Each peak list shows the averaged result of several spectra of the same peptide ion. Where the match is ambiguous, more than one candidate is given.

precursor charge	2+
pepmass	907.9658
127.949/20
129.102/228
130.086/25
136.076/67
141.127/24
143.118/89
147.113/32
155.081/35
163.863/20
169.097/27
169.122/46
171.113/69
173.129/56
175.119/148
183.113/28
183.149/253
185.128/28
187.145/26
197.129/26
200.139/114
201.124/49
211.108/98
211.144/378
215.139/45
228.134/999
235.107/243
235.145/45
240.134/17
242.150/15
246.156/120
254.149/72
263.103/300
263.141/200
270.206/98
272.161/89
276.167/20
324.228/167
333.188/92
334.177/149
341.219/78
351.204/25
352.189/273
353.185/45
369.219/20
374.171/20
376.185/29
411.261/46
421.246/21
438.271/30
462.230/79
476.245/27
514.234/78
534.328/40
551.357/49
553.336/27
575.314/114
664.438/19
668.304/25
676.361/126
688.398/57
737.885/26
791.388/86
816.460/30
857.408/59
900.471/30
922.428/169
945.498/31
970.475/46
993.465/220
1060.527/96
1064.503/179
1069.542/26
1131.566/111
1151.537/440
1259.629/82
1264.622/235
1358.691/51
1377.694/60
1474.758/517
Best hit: ATAGGVVQADEQLLESAR
Estimated confidence: probable
Competing matches: none close
Bonds covered: 12 of 17
Assigned peaks: 175.119 (y1) | 246.156 (y2) | 333.188 (y3) | 462.230 (y4) | 575.314 (y5) | 688.398 (y6) | 816.460 (y7) | 945.498 (y8) | 1060.527 (y9) | 1131.566 (y10) | 1259.629 (y11) | 1358.691 (y12) | 155.081 (b2-H2O)

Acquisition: The analysed material came from Escherichia coli. The fragmentation method was HCD.